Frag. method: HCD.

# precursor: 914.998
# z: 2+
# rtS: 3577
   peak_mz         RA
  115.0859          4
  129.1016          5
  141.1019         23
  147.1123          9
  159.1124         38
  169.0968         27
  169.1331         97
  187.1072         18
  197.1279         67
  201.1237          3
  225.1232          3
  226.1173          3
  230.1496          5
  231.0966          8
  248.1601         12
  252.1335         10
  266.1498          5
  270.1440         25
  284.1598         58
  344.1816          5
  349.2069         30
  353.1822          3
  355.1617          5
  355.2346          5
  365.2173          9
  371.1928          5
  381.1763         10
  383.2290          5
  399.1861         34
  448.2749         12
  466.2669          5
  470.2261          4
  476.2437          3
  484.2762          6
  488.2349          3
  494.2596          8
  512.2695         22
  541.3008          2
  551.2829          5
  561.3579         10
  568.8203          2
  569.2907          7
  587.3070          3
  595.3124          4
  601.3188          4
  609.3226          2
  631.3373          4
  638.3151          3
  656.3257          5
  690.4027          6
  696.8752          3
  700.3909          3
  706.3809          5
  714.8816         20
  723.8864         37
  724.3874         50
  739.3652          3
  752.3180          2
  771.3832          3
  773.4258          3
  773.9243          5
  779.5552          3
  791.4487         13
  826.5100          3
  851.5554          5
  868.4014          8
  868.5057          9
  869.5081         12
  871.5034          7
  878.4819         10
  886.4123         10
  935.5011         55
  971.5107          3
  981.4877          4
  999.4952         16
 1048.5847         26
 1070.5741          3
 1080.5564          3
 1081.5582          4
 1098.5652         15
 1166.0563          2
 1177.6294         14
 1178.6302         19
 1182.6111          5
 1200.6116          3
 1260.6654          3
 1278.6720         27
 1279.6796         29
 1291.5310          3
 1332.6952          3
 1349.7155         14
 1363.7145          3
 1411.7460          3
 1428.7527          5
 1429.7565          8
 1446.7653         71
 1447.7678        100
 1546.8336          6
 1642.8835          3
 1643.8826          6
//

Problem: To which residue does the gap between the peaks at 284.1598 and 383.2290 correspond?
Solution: Gap: 99.0692 | Match: valine (V) | Residue mass: 99.0684

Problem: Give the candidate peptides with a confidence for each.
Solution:
  SVPVPATELGSTELVTTK | very strong

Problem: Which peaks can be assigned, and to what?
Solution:
129.1016 y1-18
147.1123 y1
159.1124 a2
169.0968 b2-18
169.1331 int(VP-28)
187.1072 b2
197.1279 int(VP)
201.1237 int(VT)
230.1496 y2-18
231.0966 int(TE)
248.1601 y2
252.1335 int(PAT-18)
266.1498 b3-18
270.1440 int(PAT)
284.1598 b3
344.1816 int(TEL)
349.2069 y3
355.2346 a4
365.2173 b4-18
383.2290 b4
399.1861 int(PATE)
448.2749 y4
466.2669 int(PVPAT)
512.2695 int(PATEL)
561.3579 y5
569.2907 int(PATELG)
690.4027 y6
714.8816 y14-18^2
723.8864 y14^2
724.3874 y14^2 13C
773.4258 y15^2
773.9243 y15^2 13C
791.4487 y7
878.4819 y8
935.5011 y9
1048.5847 y10
1177.6294 y11
1178.6302 y11 13C
1260.6654 y12-18
1278.6720 y12
1279.6796 y12 13C
1332.6952 y13-17
1349.7155 y13
1363.7145 b14-18
1428.7527 y14-18
1429.7565 y14-18 13C
1446.7653 y14
1447.7678 y14 13C
1642.8835 y16
1643.8826 y16 13C